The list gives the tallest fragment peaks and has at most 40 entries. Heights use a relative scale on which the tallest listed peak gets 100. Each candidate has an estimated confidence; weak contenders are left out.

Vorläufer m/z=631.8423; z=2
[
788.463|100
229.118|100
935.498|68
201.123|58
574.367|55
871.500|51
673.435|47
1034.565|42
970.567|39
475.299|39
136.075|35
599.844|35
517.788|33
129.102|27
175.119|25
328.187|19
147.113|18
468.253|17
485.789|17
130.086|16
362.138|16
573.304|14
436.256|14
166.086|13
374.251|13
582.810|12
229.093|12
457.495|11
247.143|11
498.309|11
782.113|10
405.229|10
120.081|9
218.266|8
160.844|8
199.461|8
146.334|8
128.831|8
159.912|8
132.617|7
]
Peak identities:
ion	m/z
y1 +R	175.119
y3 +AK	374.251
y4 +T	475.299
y5 +V	574.367
y6 +V	673.435
y7 +D	788.463
y8 +M(+15.99)	935.498
y8^2	468.253
y9 +V	1034.565
y9^2	517.788
b2 +VE	229.118
b3 +V	328.187
y8-CH4SO	871.500
y8-CH4SO^2	436.256
y9-CH4SO	970.567
y9-CH4SO^2	485.789
y10-H2O^2	573.304
a2	201.123
p-CH4SO^2	599.844
internal-VM(+15.99)D	362.138
Best candidate: VEVM(+15.99)DVVTAKR [secure]
Mods: oxidation on M4
Chemical formula: C53H95N15O18S
Precursor error: +0.0 ppm
Bonds covered: 8 of 10
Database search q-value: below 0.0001
Protein's organism: Flavobacterium johnsoniae
Neutral mass: 1261.670 Da

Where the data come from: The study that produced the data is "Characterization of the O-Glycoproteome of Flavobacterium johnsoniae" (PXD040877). The sample was obtained from Flavobacterium johnsoniae UW101. Experimental condition: strain: UW101; extract: SDS-PAGE gel bands, trypsin digest. Digestion enzyme: trypsin. What were the spectra measured on? Orbitrap Fusion Lumos.